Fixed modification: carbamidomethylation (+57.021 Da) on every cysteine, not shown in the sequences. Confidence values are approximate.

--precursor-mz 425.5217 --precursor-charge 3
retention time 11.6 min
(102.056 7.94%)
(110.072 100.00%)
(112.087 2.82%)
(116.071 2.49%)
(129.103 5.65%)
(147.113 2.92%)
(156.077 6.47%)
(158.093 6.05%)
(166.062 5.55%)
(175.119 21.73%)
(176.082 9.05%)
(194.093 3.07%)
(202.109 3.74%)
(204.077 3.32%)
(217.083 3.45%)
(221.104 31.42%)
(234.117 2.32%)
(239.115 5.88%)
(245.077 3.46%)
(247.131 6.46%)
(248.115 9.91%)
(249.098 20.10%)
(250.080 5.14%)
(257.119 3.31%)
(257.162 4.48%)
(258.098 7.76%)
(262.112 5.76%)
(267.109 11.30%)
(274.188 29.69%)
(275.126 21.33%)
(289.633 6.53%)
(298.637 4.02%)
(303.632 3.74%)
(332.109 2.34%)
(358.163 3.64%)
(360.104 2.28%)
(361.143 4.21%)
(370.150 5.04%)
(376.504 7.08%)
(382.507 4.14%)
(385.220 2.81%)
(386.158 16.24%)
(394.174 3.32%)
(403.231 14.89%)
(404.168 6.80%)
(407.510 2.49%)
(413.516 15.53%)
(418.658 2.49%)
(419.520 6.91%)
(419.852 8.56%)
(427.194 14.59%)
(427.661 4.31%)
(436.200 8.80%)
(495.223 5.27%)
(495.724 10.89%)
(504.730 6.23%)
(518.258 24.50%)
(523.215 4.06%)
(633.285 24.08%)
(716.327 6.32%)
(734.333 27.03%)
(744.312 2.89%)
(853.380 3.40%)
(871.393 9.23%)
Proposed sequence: EHHHTDDEVR
Reliability: 99%
Not ruled out: none close
Modifications: none; Calculated monoisotopic mass: 1273.5436 Da; Precursor error: -0.2 ppm; Bond coverage: 9 of 9; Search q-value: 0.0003; Source protein: Acireductone dioxygenase (mtnD, A0AAP7TCJ8); Organism: Bacillus amyloliquefaciens; Residues whose order the peaks leave open: none
Labelled peaks:
(102.056 7.94%) = a1
(110.072 100.00%) = Imm-H
(112.087 2.82%) = Imm-R-NH3
(116.071 2.49%) = ?
(129.103 5.65%) = ?
(147.113 2.92%) = ?
(156.077 6.47%) = ?
(158.093 6.05%) = y1-NH3
(166.062 5.55%) = ?
(175.119 21.73%) = y1
(176.082 9.05%) = ?
(194.093 3.07%) = ?
(202.109 3.74%) = ?
(204.077 3.32%) = ?
(217.083 3.45%) = int TD
(221.104 31.42%) = ?
(234.117 2.32%) = ?
(239.115 5.88%) = a2
(245.077 3.46%) = int DE
(247.131 6.46%) = int HH-CO
(248.115 9.91%) = ?
(249.098 20.10%) = b2-H2O
(250.080 5.14%) = ?
(257.119 3.31%) = ?
(257.162 4.48%) = y2-NH3
(258.098 7.76%) = ?
(262.112 5.76%) = b4-H2O++
(267.109 11.30%) = b2
(274.188 29.69%) = y2
(275.126 21.33%) = int HH
(289.633 6.53%) = ?
(298.637 4.02%) = ?
(303.632 3.74%) = ?
(332.109 2.34%) = int TDD
(358.163 3.64%) = ?
(360.104 2.28%) = int DDE
(361.143 4.21%) = ?
(370.150 5.04%) = b6-H2O++
(376.504 7.08%) = ?
(382.507 4.14%) = y9+++
(385.220 2.81%) = y3-H2O
(386.158 16.24%) = b3-H2O
(394.174 3.32%) = ?
(403.231 14.89%) = y3
(404.168 6.80%) = b3
(407.510 2.49%) = ?
(413.516 15.53%) = ?
(418.658 2.49%) = ?
(419.520 6.91%) = prec-H2O+++
(419.852 8.56%) = prec-H2O+++ 13C
(427.194 14.59%) = y7-H2O++
(427.661 4.31%) = b7-H2O++
(436.200 8.80%) = y7++
(495.223 5.27%) = ?
(495.724 10.89%) = y8-H2O++
(504.730 6.23%) = y8++
(518.258 24.50%) = y4
(523.215 4.06%) = b4-H2O
(633.285 24.08%) = y5
(716.327 6.32%) = y6-H2O
(734.333 27.03%) = y6
(744.312 2.89%) = ?
(853.380 3.40%) = y7-H2O
(871.393 9.23%) = y7

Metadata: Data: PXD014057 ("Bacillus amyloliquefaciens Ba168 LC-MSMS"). The biological source of the sample is Bacillus amyloliquefaciens. Sample details: strain: Ba168 (CGMCC 6462); material: culture supernatant proteins; medium: inorganic nitrogen medium (glucose, ammonium sulfate); time: 72 h; extract: ammonium sulfate precipitate, tryptic digest. The protease used was trypsin. Mass spectrometer: Q Exactive.